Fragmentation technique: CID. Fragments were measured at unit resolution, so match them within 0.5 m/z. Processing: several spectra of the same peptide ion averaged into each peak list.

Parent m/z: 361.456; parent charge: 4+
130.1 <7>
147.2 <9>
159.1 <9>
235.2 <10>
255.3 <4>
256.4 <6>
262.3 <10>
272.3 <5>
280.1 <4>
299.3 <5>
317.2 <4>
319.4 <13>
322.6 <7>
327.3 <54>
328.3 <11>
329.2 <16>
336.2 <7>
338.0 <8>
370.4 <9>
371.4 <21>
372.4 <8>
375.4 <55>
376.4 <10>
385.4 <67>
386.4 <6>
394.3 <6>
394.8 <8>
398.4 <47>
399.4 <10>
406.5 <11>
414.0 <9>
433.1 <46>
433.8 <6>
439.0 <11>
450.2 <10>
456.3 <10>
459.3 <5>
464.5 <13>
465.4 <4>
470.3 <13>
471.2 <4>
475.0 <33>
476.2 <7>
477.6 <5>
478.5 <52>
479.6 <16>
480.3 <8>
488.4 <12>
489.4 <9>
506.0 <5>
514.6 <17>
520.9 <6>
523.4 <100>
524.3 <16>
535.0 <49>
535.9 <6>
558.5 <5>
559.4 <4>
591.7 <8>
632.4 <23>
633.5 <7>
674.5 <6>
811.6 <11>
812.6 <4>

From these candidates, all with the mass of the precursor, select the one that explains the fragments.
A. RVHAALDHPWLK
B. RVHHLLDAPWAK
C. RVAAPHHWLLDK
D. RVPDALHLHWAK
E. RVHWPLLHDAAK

Answer: C
b and y ions matched to peaks: 10 for A, 4 for B, 24 for C, 6 for D and 6 for E.

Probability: 99%
Fragment matches: y1 = 147.2, imm(W) = 159.1, b2 = 256.4, y2 = 262.3, a3 = 299.3, b8³⁺ = 319.4, b3 = 327.3, a4 = 370.4, y3 = 375.4, y3 isotope = 376.4, b7²⁺ = 385.4, b4 = 398.4, b4 isotope = 399.4, y6²⁺ = 406.5, b11³⁺ = 433.1, y7²⁺ = 475.0, b8²⁺ = 478.5, y4 = 488.4, y8-H2O²⁺ = 514.6, y8²⁺ = 523.4, b9²⁺ = 535.0, b6 = 632.4, b6 isotope = 633.5, y5 = 674.5, y6 = 811.6, y6 isotope = 812.6